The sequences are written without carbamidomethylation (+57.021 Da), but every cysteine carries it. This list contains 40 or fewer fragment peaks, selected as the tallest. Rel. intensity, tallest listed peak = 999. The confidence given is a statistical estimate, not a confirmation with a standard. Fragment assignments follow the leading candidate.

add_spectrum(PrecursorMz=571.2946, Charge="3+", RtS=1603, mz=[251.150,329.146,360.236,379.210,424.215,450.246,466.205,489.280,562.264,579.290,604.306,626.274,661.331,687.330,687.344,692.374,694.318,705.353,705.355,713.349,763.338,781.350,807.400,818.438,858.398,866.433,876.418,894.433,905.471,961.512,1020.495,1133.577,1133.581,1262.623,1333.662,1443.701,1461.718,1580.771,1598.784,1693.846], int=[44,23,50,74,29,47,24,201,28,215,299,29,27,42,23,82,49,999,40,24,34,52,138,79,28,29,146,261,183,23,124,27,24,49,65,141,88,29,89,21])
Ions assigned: 251.150 b2 | 329.146 internal QAE | 360.236 y3 | 379.210 b3 | 450.246 b4 | 466.205 internal HQAE | 489.280 y4 | 562.264 b5-17 | 579.290 b5 | 604.306 y5 | 687.344 y6-18 | 692.374 b6 | 705.353 y6 | 807.400 b7 | 818.438 y7 | 866.433 a8 | 876.418 b8-18 | 894.433 b8 | 905.471 y8 | 1020.495 y9 | 1133.581 y10 | 1262.623 y11 | 1333.662 y12 | 1443.701 y13-18 | 1461.718 y13 | 1580.771 y14-18 | 1598.784 y14
Assignment: LHQAELDSITDEGKR [confident]
Elemental formula: C71H118N22O27; Calculated mass: 1710.8537 Da; Precursor error: +4.8 ppm; Matched intensity: 89%; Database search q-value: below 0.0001; Taxon: Chryseobacterium nematophagum; Observed mass: 1710.862 Da; Order not fixed by the main ion series: G13-R15

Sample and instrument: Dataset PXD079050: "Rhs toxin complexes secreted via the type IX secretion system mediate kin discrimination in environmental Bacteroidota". Source organism: Chryseobacterium nematophagum. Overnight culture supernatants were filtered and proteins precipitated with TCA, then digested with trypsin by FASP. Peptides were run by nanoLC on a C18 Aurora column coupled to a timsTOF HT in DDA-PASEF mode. Sample details: material: culture supernatant (secreted proteins); time: overnight culture; extract: TCA precipitation. Protein digestion was performed with trypsin. Instrument | timsTOF HT.